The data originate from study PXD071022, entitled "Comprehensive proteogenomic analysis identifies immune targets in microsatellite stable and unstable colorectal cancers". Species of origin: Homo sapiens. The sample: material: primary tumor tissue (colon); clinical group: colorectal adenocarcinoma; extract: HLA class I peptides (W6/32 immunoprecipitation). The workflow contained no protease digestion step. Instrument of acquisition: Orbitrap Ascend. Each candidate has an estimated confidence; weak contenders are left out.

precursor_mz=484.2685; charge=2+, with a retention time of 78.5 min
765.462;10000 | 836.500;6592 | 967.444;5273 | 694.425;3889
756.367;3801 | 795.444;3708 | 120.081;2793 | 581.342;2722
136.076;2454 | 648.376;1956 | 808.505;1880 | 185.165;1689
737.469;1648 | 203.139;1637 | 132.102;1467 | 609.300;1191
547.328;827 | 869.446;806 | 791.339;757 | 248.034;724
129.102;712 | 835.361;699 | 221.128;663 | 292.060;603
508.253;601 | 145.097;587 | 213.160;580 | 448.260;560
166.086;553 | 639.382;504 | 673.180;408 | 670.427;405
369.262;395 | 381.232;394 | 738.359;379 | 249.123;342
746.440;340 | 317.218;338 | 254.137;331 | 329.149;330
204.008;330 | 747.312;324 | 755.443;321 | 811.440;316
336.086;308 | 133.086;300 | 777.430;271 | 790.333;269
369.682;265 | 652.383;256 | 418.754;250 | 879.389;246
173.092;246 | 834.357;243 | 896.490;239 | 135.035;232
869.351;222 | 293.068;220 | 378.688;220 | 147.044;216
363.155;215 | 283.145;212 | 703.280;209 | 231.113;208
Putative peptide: ATFTVMGLK
Confidence in the match: 0.99
Chemical formula: C44H74N10O12S
Calculated monoisotopic mass: 966.5208 Da
Precursor error: +1.7 ppm
Backbone bonds with an ion: 6 of 8
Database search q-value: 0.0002
Protein's organism: Homo sapiens
Precursor neutral mass: 966.522 Da
Stretches of unproven order: G7-K9
Interpreted peaks:
m/z 120.081: immonium F
m/z 129.102: y1-H2O
m/z 145.097: a2
m/z 173.092: b2
m/z 317.218: y3
m/z 448.260: y4
m/z 547.328: y5
m/z 648.376: y6
m/z 777.430: y7-H2O
m/z 795.444: y7
m/z 896.490: y8